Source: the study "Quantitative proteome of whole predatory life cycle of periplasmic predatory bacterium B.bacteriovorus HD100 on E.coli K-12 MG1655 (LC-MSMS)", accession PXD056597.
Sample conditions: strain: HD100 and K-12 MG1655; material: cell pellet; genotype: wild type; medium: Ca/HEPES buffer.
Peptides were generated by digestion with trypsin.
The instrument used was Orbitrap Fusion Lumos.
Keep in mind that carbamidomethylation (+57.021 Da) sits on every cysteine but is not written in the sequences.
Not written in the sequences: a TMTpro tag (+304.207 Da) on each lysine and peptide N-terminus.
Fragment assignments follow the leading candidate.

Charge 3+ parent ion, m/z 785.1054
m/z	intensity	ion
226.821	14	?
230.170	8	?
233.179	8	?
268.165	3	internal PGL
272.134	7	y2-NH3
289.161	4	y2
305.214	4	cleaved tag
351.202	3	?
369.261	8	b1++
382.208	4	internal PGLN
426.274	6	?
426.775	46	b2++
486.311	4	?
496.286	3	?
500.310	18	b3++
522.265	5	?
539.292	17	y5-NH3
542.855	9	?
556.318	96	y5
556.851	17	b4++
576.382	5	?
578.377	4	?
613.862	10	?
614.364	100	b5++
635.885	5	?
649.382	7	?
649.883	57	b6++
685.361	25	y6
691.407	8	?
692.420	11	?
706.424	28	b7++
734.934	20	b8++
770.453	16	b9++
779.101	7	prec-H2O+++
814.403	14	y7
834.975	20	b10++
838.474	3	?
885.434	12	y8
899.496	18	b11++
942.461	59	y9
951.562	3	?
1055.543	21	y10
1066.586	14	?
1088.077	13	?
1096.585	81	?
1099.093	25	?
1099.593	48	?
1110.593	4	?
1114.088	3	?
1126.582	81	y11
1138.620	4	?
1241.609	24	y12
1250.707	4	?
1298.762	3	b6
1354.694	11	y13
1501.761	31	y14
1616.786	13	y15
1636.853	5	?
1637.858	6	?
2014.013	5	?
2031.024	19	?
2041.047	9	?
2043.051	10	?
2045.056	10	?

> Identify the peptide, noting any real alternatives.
{"KDFLDALGAEEPGLNR": "99%"}